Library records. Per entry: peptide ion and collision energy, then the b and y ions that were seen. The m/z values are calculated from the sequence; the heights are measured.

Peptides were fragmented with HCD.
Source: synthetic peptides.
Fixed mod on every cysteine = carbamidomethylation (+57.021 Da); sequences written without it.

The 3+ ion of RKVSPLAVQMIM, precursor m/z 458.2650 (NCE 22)
150.06 37 y1
263.14 8 y2
341.22 1 b6 2+
376.74 3 b7 2+
384.27 1 b3
426.28 8 b8 2+
490.31 87 b9 2+
555.83 100 b10 2+
612.37 19 b11 2+
681.44 1 b6
752.48 1 b7
851.55 2 b8
979.60 2 b9
1110.65 2 b10

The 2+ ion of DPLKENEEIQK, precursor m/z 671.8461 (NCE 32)
147.11 26 y1
213.09 22 b2
275.17 20 y2
326.17 16 b3
388.26 11 y3
454.27 3 b4
478.22 4 b8 2+
509.26 25 y8 2+
517.30 8 y4
565.81 10 y9 2+
583.31 6 b5
614.33 100 y10 2+
646.34 5 y5
697.35 4 b6
760.38 15 y6
826.39 7 b7
889.43 41 y7
955.44 15 b8
1017.52 36 y8
1068.52 10 b9
1130.61 10 y9
1196.58 4 b10

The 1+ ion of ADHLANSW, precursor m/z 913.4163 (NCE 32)
292.13 1 y2
324.13 100 b3
437.21 43 b4
508.25 31 b5
622.29 12 b6
709.33 9 b7
727.35 6 y6
842.38 1 y7

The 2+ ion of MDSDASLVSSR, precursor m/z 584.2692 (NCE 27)
175.12 4 y1
247.07 57 b2
262.15 6 y2
334.11 11 b3
349.18 40 y3
448.25 39 y4
449.13 13 b4
461.24 1 y9 2+
520.17 8 b5
561.34 32 y5
607.20 4 b6
648.37 80 y6
719.40 51 y7
720.29 4 b7
819.36 1 b8
834.43 30 y8
921.46 100 y9
1036.49 61 y10

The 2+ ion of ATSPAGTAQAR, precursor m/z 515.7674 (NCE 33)
173.09 10 b2
175.12 7 y1
374.21 5 y3
386.21 100 y8 2+
429.73 16 y9 2+
445.25 17 y4
546.30 14 y5
603.32 93 y6
674.36 64 y7
771.41 76 y8
858.44 30 y9

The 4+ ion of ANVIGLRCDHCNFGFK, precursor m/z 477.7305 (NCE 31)
147.11 67 y1
186.09 47 b2
285.16 6 b3
294.18 10 y2
351.20 10 y3
442.74 2 b8 2+
455.21 7 y7 2+
498.27 6 y4
504.23 92 y12 3+
541.92 68 y13 3+
574.94 32 y14 3+
612.31 9 y5
612.96 3 y15 3+
670.78 6 y10 2+
727.33 7 y11 2+
755.84 100 y12 2+
772.34 22 y6
812.38 57 y13 2+
909.40 7 y7

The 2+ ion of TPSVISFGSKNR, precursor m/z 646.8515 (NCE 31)
175.12 7 y1
199.11 26 b2
286.14 18 b3
289.16 4 y2
354.69 1 y6 2+
385.21 36 b4
398.21 5 y7 2+
417.26 3 y3
454.75 11 y8 2+
498.29 17 b5
504.29 16 y9 2+
504.29 16 y4
547.80 30 y10 2+
561.31 30 y5
585.32 5 b6
596.33 70 y11 2+
708.38 27 y6
732.39 1 b7
789.41 1 b8
795.41 100 y7
908.49 79 y8
1004.54 1 b10
1007.56 13 y9
1094.60 28 y10
1118.58 1 b11
1191.65 1 y11